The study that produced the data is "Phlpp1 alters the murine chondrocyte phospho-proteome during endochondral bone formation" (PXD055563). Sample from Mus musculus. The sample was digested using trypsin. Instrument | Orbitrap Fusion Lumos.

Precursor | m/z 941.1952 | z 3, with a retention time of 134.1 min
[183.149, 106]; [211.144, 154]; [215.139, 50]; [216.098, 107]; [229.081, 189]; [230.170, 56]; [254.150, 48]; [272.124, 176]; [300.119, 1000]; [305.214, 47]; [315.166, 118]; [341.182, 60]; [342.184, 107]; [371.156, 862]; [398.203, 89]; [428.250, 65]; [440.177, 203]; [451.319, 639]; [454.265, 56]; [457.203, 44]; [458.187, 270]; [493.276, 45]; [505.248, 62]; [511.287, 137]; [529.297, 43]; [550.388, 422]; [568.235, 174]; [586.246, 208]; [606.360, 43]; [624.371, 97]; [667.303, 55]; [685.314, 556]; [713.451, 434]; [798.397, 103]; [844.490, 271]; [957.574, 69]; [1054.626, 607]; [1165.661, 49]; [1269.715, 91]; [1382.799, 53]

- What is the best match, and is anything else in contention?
  [Acetyl]-ADAASQVLLGSGLTILSQPLMYVK[TMTpro] (0.99)

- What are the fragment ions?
  300.119 b3+
371.156 b4+
451.319 y1+
1054.626 y6+
685.314 b7+
713.451 y3+
550.388 y2+
844.490 y4+
458.187 b5+
586.246 b6+
440.177 b5-H2O+
229.081 b2+
272.124 a3+
568.235 b6-H2O+
211.144 int(PL)
315.166 int(SQV)
216.098 int(SQ)
342.184 int(PLM)
183.149 int(PL-CO)
798.397 b8+
1269.715 y8+
957.574 y5+
428.250 int(SQVL)
505.248 int(PLMY)
667.303 b7-H2O+
1382.799 y9+
215.139 int(LT)
1165.661 y7-NH3+
305.214 cleaved tag

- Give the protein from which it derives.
  Mitochondrial carrier homolog 2 (Mtch2, Q791V5), residues 2 to 25.

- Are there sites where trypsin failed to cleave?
  Count: 0.

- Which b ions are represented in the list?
  b2, b3, b4, b5, b6, b7 and b8.

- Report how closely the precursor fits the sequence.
  +0.2 ppm, based on a calculated m/z of 941.1950.